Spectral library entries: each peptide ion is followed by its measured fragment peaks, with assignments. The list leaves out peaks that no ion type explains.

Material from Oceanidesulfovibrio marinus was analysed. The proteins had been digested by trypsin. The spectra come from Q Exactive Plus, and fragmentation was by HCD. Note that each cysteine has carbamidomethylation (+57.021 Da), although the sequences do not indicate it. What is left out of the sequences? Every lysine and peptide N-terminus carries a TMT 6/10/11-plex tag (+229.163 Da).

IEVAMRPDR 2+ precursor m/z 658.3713
{158.092, 1} "y1-NH3"
{175.119, 36} "y1"
{230.170, 10} "cleaved tag"
{315.258, 2} "a1"
{343.254, 4} "b1"
{369.187, 2} "y3-H2O"
{387.198, 2} "y3"
{465.275, 2} "b6 2+"
{472.296, 4} "b2"
{571.315, 32} "b8 2+"
{571.370, 2} "b3"
{642.405, 2} "b4"
{649.365, 100} "precursor-H2O 2+"
{826.434, 1} "y7-H2O"
{929.544, 2} "b6"
{955.476, 1} "y8-H2O"
{1141.621, 13} "b8"
Certainty: 95%

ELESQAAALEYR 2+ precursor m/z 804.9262
{112.087, 3} "R-NH3 immonium"
{136.075, 9} "Y immonium"
{157.108, 3} "y1-H2O"
{158.092, 12} "y1-NH3"
{175.119, 47} "y1"
{230.170, 39} "cleaved tag"
{243.133, 3} "int. LE"
{321.155, 19} "y2-NH3"
{331.217, 15} "a1"
{338.181, 100} "y2"
{359.212, 54} "b1"
{444.298, 5} "a2"
{450.197, 4} "y3-NH3"
{467.224, 5} "y3"
{472.296, 19} "b2"
{573.343, 5} "a3"
{580.309, 4} "y4"
{601.339, 27} "b3"
{651.344, 5} "y5"
{688.371, 8} "b4"
{722.381, 7} "y6"
{776.397, 2} "y7-NH3"
{788.432, 3} "a5"
{793.422, 8} "y7"
{795.921, 15} "precursor-H2O 2+"
{796.418, 16} "precursor-NH3 2+"
{816.428, 11} "b5"
{887.465, 13} "b6"
{921.479, 4} "y8"
{958.502, 18} "b7"
{1008.509, 22} "y9"
{1029.540, 21} "b8"
{1137.552, 11} "y10"
{1142.625, 10} "b9"
{1250.636, 16} "y11"
{1271.667, 22} "b10"
{1434.717, 6} "b11"
Certainty: 99%

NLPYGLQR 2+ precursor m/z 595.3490
{101.071, 10} "Q immonium"
{112.087, 9} "R-NH3 immonium"
{136.076, 7} "Y immonium"
{158.092, 17} "y1-NH3"
{175.119, 100} "y1"
{230.170, 70} "cleaved tag"
{286.151, 30} "y2-NH3"
{316.217, 10} "a1"
{344.212, 88} "b1"
{429.301, 29} "a2"
{457.296, 77} "b2"
{586.341, 16} "precursor-H2O 2+"
{586.834, 43} "precursor-NH3 2+"
{717.412, 14} "b4"
{733.398, 73} "y6"
{774.434, 47} "b5"
{846.482, 24} "y7"
{859.525, 8} "a6"
{887.520, 28} "b6"
{1015.567, 14} "b7"
Certainty: 99%

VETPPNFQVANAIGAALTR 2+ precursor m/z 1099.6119
{120.081, 3} "F immonium"
{175.119, 17} "y1"
{230.170, 41} "cleaved tag"
{276.167, 4} "y2"
{301.243, 23} "a1"
{329.238, 41} "b1"
{389.250, 5} "y3"
{430.285, 6} "a2"
{458.280, 74} "b2"
{541.319, 6} "b3-H2O"
{559.328, 100} "b3"
{588.346, 15} "y6"
{683.353, 3} "int. PPNFQV"
{701.433, 4} "y7"
{772.474, 3} "y8"
{811.938, 3} "y16-NH3 2+"
{820.450, 61} "y16 2+"
{867.477, 5} "b6"
{886.511, 5} "y9"
{957.547, 13} "y10"
{1014.548, 5} "b7"
{1056.618, 6} "y11"
{1090.604, 22} "precursor-H2O 2+"
{1091.103, 39} "precursor-NH3 2+"
{1142.604, 7} "b8"
{1184.666, 7} "y12"
{1241.667, 6} "b9"
{1331.746, 4} "y13"
{1426.749, 3} "b11"
{1542.843, 16} "y15"
{1622.863, 4} "y16-NH3"
{1639.893, 67} "y16"
{1740.936, 18} "y17"
{1869.985, 13} "y18"
Certainty: 99%

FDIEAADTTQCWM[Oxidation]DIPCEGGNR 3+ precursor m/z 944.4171
{101.071, 2} "Q immonium"
{133.043, 4} "C(cam) immonium"
{159.091, 18} "W immonium"
{175.119, 5} "y1"
{230.113, 4} "int. TQ"
{230.170, 2} "cleaved tag"
{258.090, 3} "int. PC"
{258.108, 2} "int. AAD"
{263.069, 5} "int. M[Oxidation]D"
{289.096, 2} "int. QC"
{319.121, 4} "int. CW-CO"
{334.121, 3} "int. WM[Oxidation]"
{346.182, 2} "y3"
{347.117, 6} "int. CW"
{376.151, 3} "int. M[Oxidation]DI"
{377.238, 2} "b1"
{387.131, 3} "int. PCE"
{395.168, 8} "y7 2+"
{403.202, 14} "y4"
{449.148, 9} "int. WM[Oxidation]D"
{492.264, 6} "b2"
{494.152, 3} "int. CWM[Oxidation]"
{532.246, 5} "y5"
{605.348, 5} "b3"
{609.178, 11} "int. CWM[Oxidation]D"
{692.278, 4} "y6"
{734.391, 12} "b4"
{772.304, 4} "y7-NH3"
{789.329, 100} "y7"
{805.428, 10} "b5"
{876.466, 11} "b6"
{902.413, 7} "y8"
{991.491, 13} "b7"
{1017.440, 8} "y9"
{1074.535, 2} "b8-H2O"
{1092.540, 6} "b8"
{1100.478, 3} "y10-CH4SO"
{1164.475, 4} "y10"
{1175.576, 3} "b9-H2O"
{1193.587, 5} "b9"
{1286.549, 2} "y11-CH4SO"
{1303.635, 3} "b10-H2O"
{1321.645, 6} "b10"
{1350.554, 2} "y11"
{1481.672, 5} "b11"
Certainty: 99%

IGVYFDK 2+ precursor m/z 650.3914
{120.081, 23} "F immonium"
{136.075, 15} "Y immonium"
{230.170, 100} "cleaved tag"
{315.258, 20} "a1"
{343.253, 31} "b1"
{376.275, 91} "y1"
{400.274, 14} "b2"
{471.349, 7} "a3"
{491.301, 9} "y2"
{499.343, 20} "b3"
{638.371, 11} "y3"
{662.408, 10} "b4"
{801.434, 18} "y4"
{924.503, 20} "b6"
{957.522, 24} "y6"
Certainty: 99%